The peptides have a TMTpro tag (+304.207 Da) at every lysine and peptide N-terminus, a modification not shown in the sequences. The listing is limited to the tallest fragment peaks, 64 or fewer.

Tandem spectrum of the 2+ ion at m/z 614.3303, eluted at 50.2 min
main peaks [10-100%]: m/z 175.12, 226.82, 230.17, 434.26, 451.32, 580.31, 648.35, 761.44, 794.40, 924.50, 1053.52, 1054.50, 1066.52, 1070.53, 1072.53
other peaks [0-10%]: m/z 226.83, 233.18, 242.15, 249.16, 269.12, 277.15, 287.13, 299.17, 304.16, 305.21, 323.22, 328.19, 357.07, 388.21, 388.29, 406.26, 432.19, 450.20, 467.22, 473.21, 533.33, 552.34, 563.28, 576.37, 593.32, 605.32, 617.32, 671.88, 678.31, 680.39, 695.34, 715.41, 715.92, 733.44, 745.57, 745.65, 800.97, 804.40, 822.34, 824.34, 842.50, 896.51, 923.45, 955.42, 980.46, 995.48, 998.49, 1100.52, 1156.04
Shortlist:
* EVDLYER, probability 0.99
Modifications: only the fixed ones; Precursor error: -0.6 ppm; Bond coverage: 6 of 6; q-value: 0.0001; Precursor neutral mass: 1226.646 Da; Order taken from the database: none
Peak annotations: 175.12 [y1]; 304.16 [y2]; 467.22 [y3]; 580.31 [y4]; 695.34 [y5]; 794.40 [y6]; 434.26 [b1]; 533.33 [b2]; 648.35 [b3]; 761.44 [b4]; 924.50 [b5]; 287.13 [y2-17]; 450.20 [y3-17]; 563.28 [y4-17]; 678.31 [y5-17]; 406.26 [a1]; 733.44 [a4]; 896.51 [a5]; 605.32 [precursor-18(2+)]; 249.16 [int(LY-28)]; 277.15 [int(LY)]; 328.19 [int(VDL)]; 305.21 [whole tag]

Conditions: The digestion used trypsin. MS instrument: Orbitrap Fusion Lumos.